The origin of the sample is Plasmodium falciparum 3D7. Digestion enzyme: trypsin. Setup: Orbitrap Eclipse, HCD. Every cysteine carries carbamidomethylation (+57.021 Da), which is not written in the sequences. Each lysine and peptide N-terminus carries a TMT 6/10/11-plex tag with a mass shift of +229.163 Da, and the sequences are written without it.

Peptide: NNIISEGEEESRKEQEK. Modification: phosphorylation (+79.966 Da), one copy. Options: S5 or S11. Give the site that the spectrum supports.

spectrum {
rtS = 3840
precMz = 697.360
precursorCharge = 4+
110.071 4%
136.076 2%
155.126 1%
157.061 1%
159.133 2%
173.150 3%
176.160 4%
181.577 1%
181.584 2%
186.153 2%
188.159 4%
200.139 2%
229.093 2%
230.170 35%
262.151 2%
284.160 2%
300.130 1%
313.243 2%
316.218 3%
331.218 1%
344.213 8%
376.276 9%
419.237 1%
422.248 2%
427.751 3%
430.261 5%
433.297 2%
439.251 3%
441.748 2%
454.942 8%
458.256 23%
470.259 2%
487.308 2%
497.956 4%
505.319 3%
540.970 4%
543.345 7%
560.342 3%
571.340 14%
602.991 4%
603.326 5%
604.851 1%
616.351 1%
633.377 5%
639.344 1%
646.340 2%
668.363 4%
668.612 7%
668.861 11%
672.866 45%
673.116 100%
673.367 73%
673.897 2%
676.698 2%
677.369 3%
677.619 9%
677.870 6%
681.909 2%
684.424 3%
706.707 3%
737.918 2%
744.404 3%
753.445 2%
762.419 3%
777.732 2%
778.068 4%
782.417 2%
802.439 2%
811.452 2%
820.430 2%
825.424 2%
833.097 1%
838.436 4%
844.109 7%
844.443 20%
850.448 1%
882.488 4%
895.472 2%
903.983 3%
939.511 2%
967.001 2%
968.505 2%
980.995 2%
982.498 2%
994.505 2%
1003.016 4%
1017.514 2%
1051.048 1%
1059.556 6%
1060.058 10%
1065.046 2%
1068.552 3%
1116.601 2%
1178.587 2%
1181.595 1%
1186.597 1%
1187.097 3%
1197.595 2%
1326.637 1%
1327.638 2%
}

Site: S5. Peptide: NNIIS[+79.9663]EGEEESRKEQEK. ion(s): y7^3 at 454.942, y8^3 at 497.956 and y9^3 at 540.970 | fits: S5 | does not fit: S11.

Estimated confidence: firm, 99%
Labelled peaks: {"precursor-H3PO4^4 13C": 673.116, "precursor-H3PO4^4 13C2": 673.367, "precursor-H3PO4^4": 672.866, "intact tag": 230.170, "b2": 458.256, "b3": 571.340, "y14-H3PO4^2 13C": 1060.058, "y1": 376.276, "b1": 344.213, "y7^3": 454.942, "a3": 543.345, "y14-H3PO4^2": 1059.556, "y11^3 13C": 603.326, "a2": 430.261, "y3": 633.377, "y9^3": 540.970, "y8^3": 497.956, "y11^3": 602.991, "b6-H3PO4": 882.488, "y13-H3PO4^2": 1003.016, "y11^2": 903.983, "y2": 505.319, "y5^2": 560.342, "y4-H2O": 744.404, "y4": 762.419, "b4": 684.424, "a1": 316.218, "b8-H3PO4": 1068.552, "b5-H3PO4": 753.445, "y8-NH3^2": 737.918, "b9-H3PO4": 1197.595, "b10-H3PO4 13C": 1327.638, "y9-NH3^2": 802.439, "b7-H3PO4": 939.511, "y11-NH3^2": 895.472, "y2-H2O": 487.308, "y12^2": 968.505, "y7^2": 681.909, "b10-H3PO4": 1326.637, "y3-NH3": 616.351}